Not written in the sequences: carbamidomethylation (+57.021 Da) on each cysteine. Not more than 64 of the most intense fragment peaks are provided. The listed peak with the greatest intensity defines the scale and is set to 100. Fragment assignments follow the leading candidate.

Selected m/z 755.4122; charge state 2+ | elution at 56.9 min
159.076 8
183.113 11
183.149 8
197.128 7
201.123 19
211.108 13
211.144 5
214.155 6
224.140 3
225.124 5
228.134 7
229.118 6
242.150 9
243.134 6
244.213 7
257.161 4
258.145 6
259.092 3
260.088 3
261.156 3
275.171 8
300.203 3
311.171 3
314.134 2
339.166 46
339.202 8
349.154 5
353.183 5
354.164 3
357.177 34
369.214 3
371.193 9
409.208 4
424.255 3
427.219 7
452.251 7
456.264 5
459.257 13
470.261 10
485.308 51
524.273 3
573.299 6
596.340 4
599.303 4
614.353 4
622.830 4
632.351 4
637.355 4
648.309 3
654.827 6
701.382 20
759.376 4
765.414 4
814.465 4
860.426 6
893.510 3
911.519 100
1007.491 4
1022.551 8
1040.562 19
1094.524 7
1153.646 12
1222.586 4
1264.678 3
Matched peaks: 275.171 -> y2, 485.308 -> y4, 614.353 -> y5, 701.382 -> y6, 814.465 -> y7, 911.519 -> y8, 456.264 -> y8^2, 1040.562 -> y9, 1153.646 -> y10, 229.118 -> b2, 357.177 -> b3, 470.261 -> b4, 599.303 -> b5, 257.161 -> y2-18, 258.145 -> y2-17, 596.340 -> y5-18, 893.510 -> y8-18, 1022.551 -> y9-18, 1264.678 -> y11-17, 632.351 -> y11-18^2, 211.108 -> b2-18, 339.166 -> b3-18, 452.251 -> b4-18, 201.123 -> a2, 183.149 -> int(PI-28), 211.144 -> int(PI), 214.155 -> int(QL-28), 225.124 -> int(LE-18), 228.134 -> int(VQ), 242.150 -> int(QL), 243.134 -> int(LE), 314.134 -> int(SEP), 339.202 -> int(PIQ), 353.183 -> int(QLE-18), 371.193 -> int(QLE), 427.219 -> int(EPIS), 524.273 -> int(PISEP), 637.355 -> int(PISEPI)
Proposed peptide: EVQLEPISEPIQK
Certainty: confident, 99%
Calculated monoisotopic mass: 1508.8086 Da | Precursor error: +0.8 ppm | Intensity explained: 79% | Bonds covered: 9 of 12 | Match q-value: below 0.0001 | Protein: Uncharacterized protein (EHI_011850, C4LTI1) | Location: 187-199 | Precursor neutral mass: 1508.810 Da

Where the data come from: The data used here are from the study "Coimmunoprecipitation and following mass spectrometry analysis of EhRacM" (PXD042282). Sample species: Entamoeba histolytica HM-1:IMSS. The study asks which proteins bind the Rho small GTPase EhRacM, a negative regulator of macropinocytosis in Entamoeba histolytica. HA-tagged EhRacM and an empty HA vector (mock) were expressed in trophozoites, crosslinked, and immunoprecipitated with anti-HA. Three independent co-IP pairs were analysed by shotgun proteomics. DSP crosslinking, anti-HA agarose immunoprecipitation, HA-peptide elution; SP3 cleanup, reduction/alkylation, on-bead trypsin digestion; nanoLC C18 reverse-phase, Orbitrap Fusion Lumos DDA with HCD; Mascot/Scaffold search. Sample conditions: strain: HM-1:IMSS; material: trophozoites; genotype: empty vector (pEhEx-HA mock); treatment: DSP crosslinking; medium: BIS medium; extract: anti-HA co-immunoprecipitation eluate. Protease used: trypsin. Instrument for these spectra: Orbitrap Fusion Lumos.